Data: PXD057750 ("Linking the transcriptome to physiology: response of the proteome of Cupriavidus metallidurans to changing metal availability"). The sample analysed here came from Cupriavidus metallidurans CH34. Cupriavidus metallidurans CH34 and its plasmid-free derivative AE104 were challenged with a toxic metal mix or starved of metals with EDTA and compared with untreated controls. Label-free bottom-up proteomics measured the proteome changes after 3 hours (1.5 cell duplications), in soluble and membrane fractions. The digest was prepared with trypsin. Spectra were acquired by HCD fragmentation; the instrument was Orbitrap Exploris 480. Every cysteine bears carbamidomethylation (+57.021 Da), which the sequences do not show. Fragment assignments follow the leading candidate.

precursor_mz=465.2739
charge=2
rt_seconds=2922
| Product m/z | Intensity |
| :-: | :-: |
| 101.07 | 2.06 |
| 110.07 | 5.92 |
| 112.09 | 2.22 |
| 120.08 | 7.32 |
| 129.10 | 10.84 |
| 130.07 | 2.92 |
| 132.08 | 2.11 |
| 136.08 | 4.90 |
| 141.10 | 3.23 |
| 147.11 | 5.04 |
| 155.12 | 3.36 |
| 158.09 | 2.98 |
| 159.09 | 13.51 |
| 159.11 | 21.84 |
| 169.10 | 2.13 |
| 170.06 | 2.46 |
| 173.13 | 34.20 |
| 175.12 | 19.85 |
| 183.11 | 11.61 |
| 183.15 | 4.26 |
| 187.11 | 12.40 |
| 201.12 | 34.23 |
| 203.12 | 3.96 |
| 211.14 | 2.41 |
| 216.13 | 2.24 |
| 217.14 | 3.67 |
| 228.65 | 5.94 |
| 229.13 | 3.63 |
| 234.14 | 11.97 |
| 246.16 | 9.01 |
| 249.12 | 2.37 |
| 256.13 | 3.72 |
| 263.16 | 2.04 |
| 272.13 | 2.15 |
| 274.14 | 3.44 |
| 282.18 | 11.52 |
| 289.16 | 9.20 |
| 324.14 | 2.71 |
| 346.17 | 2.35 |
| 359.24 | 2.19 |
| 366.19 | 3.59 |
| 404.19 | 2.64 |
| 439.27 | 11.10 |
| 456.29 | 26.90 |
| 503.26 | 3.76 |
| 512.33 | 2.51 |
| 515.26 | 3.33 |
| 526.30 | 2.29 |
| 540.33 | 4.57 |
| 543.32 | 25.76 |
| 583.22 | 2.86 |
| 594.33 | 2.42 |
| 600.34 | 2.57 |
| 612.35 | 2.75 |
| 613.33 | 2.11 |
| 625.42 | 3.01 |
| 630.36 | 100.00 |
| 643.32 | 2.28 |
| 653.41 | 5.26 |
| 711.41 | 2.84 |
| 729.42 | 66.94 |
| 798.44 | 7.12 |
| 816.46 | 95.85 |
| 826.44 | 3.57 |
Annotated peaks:
112.09 immonium R-NH3
158.09 y1-NH3
159.11 int. SV-CO
169.10 int. SV-H2O
173.13 a2
175.12 y1
183.11 b2-H2O
183.15 int. PI-CO
187.11 int. SV
201.12 b2
211.14 int. PI
228.65 y4^2+
229.13 y2-NH3
246.16 y2
256.13 int. SVS-H2O
263.16 y5-H2O^2+
274.14 int. SVS
282.18 b3-H2O
359.24 y3
439.27 y4-NH3
456.29 y4
526.30 y5-NH3
543.32 y5
612.35 y6-H2O
613.33 y6-NH3
630.36 y6
711.41 y7-H2O
729.42 y7
798.44 y8-H2O
816.46 y8
Match: ISVSSPIAR
Probability: 99%
Formula: C40H72N12O13 | Error: -1.0 ppm | Share of listed intensity explained: 78% | Bonds covered: 8 of 8 | Protein: Transcription elongation factor GreA (greA, Q1LLA5) | Position in protein: 135-143 | Observed mass: 928.533 Da | Order not fixed by the main ion series: none